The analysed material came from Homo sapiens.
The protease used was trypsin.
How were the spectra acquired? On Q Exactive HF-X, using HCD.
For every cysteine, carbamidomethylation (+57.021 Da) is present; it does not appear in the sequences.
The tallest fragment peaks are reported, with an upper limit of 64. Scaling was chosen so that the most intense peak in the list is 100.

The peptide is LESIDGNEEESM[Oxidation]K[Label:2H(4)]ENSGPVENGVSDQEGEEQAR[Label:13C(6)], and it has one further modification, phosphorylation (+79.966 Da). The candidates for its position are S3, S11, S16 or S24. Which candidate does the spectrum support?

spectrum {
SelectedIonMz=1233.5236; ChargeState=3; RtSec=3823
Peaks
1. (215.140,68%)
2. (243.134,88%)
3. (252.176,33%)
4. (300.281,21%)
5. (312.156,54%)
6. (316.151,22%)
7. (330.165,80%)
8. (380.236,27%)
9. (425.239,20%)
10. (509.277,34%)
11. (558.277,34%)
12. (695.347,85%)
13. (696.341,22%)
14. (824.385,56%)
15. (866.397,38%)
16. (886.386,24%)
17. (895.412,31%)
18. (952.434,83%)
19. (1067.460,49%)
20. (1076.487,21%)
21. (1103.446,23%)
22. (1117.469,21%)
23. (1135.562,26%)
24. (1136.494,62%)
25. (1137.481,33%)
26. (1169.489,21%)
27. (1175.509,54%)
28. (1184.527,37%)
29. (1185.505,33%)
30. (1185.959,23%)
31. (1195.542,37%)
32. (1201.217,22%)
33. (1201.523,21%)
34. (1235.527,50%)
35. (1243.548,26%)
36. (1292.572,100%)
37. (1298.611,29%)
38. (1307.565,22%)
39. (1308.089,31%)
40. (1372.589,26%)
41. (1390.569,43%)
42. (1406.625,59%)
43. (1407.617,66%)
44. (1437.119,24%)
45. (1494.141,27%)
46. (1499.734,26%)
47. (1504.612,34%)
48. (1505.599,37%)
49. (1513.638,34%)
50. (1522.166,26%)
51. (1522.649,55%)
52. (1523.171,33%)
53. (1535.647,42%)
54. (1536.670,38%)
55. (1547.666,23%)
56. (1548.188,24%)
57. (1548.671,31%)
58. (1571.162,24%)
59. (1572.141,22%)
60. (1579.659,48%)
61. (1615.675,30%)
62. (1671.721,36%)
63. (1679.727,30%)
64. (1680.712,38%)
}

Position of the modification: S24. Written out: LESIDGNEEESM[Oxidation]K[Label:2H(4)]ENSGPVENGVS[Phospho]DQEGEEQAR[Label:13C(6)]. On the basis of y_12 at 1390.569 and y_13 at 1504.612, the site that fits is S24, not S16. For y_12 at 1390.569 and y_13 at 1504.612, S24 gives a match and placement on S11 gives none. b_3 at 330.165, y_12 at 1390.569 and y_13 at 1504.612: consistent with S24, not with S3.

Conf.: almost certain
What each peak is: a_2 at 215.140, b_2 at 243.134, y_2 at 252.176, b_3-H2O at 312.156, internal SID at 316.151, b_3 at 330.165, y_3 at 380.236, b_4-H2O at 425.239, y_4 at 509.277, b_5 at 558.277, y_6 at 695.347, y_7 at 824.385, y_16-H3PO4 2+ at 866.397, y_8 at 952.434, y_9 at 1067.460, y_10-H3PO4 at 1136.494, b_11-H2O at 1185.505, y_12-H3PO4 at 1292.572, b_24-H2O 2+ at 1307.565, y_12 at 1390.569, y_13-H3PO4 at 1406.625, y_13-H3PO4 isotope at 1407.617, y_13 at 1504.612, y_28-H3PO4 2+ at 1522.166, y_14-H3PO4 at 1535.647, y_28 2+ at 1571.162, y_29-H3PO4 2+ at 1579.659, y_31-H3PO4 2+ at 1679.727